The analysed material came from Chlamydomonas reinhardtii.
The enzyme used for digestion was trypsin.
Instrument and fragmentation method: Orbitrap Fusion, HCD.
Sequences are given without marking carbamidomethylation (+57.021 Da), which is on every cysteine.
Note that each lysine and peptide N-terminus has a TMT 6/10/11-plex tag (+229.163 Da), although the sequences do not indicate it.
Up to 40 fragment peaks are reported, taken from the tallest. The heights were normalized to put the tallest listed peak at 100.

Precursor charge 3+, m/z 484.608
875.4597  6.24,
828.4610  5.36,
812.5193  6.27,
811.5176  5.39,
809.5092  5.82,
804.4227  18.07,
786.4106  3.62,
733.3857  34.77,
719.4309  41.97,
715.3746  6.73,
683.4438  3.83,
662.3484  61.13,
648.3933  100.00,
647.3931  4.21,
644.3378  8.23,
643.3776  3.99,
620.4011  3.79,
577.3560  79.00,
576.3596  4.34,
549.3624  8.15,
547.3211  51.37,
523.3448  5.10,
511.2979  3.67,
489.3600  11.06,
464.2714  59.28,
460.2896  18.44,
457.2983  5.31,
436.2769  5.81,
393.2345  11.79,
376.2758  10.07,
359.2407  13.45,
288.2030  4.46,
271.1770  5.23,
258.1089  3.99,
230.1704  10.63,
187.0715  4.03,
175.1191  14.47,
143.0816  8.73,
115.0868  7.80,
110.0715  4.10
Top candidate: YAIAAADSTALR
Probability correct: 0.99
Mods: only the fixed ones; Calculated mass: 1450.7983 Da; Share of listed intensity explained: 88%; Backbone bonds with an ion: 11 of 11; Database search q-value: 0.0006; From protein: superoxide dismutase (MSD3, A8J3M8); Position in protein: 112-123; Taxon: Chlamydomonas reinhardtii; Observed mass: 1450.802 Da; Order not fixed by the main ion series: none
What each peak is: 115.0868: internal AA-CO, 143.0816: internal AA, 175.1191: y1, 187.0715: internal AD, 230.1704: tag ion, 258.1089: internal AAD, 271.1770: y2-NH3, 288.2030: y2, 359.2407: y3, 393.2345: b1, 436.2769: a2, 460.2896: y4, 464.2714: b2, 547.3211: y5, 549.3624: a3, 577.3560: b3, 620.4011: a4, 644.3378: y6-H2O, 648.3933: b4, 662.3484: y6, 715.3746: y7-H2O, 719.4309: b5, 733.3857: y7, 786.4106: y8-H2O, 804.4227: y8, 875.4597: y9